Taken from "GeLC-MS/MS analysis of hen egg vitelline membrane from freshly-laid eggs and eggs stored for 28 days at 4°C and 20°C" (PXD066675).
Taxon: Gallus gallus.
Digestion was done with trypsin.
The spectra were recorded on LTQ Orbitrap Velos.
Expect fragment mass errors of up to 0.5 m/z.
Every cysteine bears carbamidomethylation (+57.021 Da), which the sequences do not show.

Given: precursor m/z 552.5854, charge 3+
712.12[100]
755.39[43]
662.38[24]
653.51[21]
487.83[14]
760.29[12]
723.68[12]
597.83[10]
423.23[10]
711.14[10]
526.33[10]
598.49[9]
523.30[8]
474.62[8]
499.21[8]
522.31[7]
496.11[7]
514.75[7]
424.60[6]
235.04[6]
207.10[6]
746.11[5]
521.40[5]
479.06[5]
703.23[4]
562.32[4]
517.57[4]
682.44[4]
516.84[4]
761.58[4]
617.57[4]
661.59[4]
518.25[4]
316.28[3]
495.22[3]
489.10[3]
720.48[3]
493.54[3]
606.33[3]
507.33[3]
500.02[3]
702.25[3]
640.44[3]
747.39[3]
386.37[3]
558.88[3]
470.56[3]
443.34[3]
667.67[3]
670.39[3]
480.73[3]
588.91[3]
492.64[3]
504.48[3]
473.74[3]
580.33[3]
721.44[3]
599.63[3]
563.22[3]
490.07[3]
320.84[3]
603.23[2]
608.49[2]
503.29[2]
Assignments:
y3 +FTR	423.23
y4 +V	522.31
y10^2	597.83
y12^2 +VQ	711.14
b2 +FS	235.04
b6	670.39
b9^2 +GSC	487.83
Proposed peptide: FSVQAHGSCCVFTR
Estimated probability: 99%
Theoretical neutral mass: 1654.7344 Da; Precursor mass error: -0.0 ppm; Cleavages seen: 6 of 13; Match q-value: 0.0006; From protein: Alpha-2-macroglobulin like 1 (A2ML1, A0A8V0ZQ48); Taxon: Gallus gallus; Residues whose order the peaks leave open: F1-S2, V3-Q4, A5-H6, G7-C9, F12-R14